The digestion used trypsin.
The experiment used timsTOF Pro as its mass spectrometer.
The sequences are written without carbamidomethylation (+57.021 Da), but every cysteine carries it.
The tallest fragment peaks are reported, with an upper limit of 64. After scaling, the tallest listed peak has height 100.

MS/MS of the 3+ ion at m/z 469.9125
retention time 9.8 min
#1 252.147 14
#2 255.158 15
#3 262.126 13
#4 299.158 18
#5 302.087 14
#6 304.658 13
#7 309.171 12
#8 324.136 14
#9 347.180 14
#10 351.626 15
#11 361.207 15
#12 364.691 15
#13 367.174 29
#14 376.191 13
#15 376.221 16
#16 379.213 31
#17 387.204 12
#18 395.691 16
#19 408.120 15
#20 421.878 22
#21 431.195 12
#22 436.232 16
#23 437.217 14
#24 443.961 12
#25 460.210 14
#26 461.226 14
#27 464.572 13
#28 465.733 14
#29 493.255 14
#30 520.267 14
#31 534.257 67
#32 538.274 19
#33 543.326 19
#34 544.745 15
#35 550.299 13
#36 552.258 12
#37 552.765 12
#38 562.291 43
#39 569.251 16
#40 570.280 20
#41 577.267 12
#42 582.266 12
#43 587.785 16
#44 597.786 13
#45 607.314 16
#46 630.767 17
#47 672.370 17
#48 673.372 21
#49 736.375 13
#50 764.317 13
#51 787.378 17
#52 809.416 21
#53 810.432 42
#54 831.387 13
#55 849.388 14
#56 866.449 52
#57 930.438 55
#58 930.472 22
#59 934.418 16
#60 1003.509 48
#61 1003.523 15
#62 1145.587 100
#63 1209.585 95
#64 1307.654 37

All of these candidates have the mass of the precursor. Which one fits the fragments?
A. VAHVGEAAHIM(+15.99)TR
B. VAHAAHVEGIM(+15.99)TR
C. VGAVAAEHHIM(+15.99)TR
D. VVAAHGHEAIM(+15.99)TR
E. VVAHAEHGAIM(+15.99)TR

D
Ion matches (b and y): 1 for A, 2 for B, 1 for C, 9 for D and 5 for E.

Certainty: 99%
Peak annotations: {"437.217": "y7++", "465.733": "y8++", "493.255": "b10++", "534.257": "y9++", "543.326": "y5-CH4SO", "607.314": "y5", "672.370": "b7", "736.375": "y6", "866.449": "y8-CH4SO", "930.438": "y8", "1003.509": "y9-CH4SO", "1145.587": "y11-CH4SO", "1209.585": "y11"}